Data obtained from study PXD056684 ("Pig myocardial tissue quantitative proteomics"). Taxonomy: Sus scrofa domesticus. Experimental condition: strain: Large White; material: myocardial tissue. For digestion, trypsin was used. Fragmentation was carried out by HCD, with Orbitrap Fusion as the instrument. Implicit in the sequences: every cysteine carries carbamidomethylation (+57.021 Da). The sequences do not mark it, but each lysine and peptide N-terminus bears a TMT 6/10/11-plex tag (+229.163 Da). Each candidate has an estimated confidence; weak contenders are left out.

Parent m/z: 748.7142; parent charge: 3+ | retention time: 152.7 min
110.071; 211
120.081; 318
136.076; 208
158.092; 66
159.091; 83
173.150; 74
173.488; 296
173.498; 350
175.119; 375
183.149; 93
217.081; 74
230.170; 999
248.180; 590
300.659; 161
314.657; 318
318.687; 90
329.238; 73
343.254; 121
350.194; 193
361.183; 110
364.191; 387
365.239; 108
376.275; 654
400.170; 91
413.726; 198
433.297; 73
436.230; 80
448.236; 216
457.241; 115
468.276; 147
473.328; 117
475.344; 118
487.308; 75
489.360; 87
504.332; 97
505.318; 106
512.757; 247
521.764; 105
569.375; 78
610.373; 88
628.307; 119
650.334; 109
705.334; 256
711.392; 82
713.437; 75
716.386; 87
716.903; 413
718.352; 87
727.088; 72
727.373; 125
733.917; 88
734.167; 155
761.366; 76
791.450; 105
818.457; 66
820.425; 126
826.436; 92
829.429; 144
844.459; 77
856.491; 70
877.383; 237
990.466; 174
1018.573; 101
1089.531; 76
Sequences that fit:
  THCVVSELVIGN(+0.98)GYYFR	98%
Formula: C99[13C]4H155N24[15N]O29S
Error: -1.8 ppm
Explained intensity: 45%
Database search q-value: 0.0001
Precursor neutral mass: 2243.121 Da
Fragment matches:
m/z 230.170: intact tag
m/z 364.191: b4++
m/z 175.119: y1
m/z 120.081: immonium F
m/z 314.657: b3++
m/z 705.334: y5
m/z 512.757: b7-H2O++
m/z 877.383: y7
m/z 448.236: b6-H2O++
m/z 110.071: immonium H
m/z 136.076: immonium Y
m/z 413.726: b5++
m/z 990.466: y8
m/z 468.276: b2
m/z 727.373: b4
m/z 628.307: b3
m/z 457.241: b6++
m/z 521.764: b7++
m/z 826.436: b5
m/z 1089.531: y9
m/z 158.092: y1-NH3